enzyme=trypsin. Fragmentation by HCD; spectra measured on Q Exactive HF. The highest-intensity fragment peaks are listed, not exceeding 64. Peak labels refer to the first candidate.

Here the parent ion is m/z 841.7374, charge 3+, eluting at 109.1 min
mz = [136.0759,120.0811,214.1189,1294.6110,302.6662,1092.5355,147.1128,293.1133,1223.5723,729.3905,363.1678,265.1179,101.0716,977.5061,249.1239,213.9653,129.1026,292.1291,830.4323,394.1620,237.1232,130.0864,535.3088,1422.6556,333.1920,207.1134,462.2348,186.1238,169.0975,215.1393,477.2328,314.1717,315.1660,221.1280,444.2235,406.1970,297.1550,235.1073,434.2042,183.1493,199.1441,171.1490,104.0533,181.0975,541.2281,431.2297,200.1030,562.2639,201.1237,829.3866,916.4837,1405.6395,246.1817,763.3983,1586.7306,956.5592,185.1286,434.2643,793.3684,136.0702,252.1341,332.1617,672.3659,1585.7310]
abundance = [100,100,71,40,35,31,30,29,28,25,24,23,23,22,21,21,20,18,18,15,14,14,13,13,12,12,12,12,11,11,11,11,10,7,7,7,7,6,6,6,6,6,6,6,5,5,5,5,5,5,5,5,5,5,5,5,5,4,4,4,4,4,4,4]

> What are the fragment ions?
147.1128 → y1
246.1817 → y2
434.2643 → y4
535.3088 → y5
672.3659 → y6
729.3905 → y7
830.4323 → y8
977.5061 → y9
1092.5355 → y10
1223.5723 → y11
1294.6110 → y12
1585.7310 → y14
793.3684 → y14++
214.1189 → b3
462.2348 → b5
129.1026 → y1-H2O
130.0864 → y1-NH3
1405.6395 → y13-NH3
444.2235 → b5-H2O
186.1238 → a3
185.1286 → internal IA
200.1030 → internal QA
201.1237 → internal TV
207.1134 → internal AY-CO
221.1280 → internal FT-CO
235.1073 → internal AY
237.1232 → internal TY-CO
249.1239 → internal FT
265.1179 → internal TY
292.1291 → internal YQ
293.1133 → internal YE
314.1717 → internal EIA
363.1678 → internal AYQ
394.1620 → internal TYE
406.1970 → internal YEI
434.2042 → internal AYQA
477.2328 → internal YEIA
541.2281 → internal FTYE
101.0716 → imm(Q)
104.0533 → imm(M)
120.0811 → imm(F)
136.0759 → imm(Y)
1586.7306 → y14 13C

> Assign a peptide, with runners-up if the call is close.
GGVFTYEIAYQAMDFTGHTSTVK 0.98

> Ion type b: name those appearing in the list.
b3 and b5.

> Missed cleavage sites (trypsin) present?
No site was missed.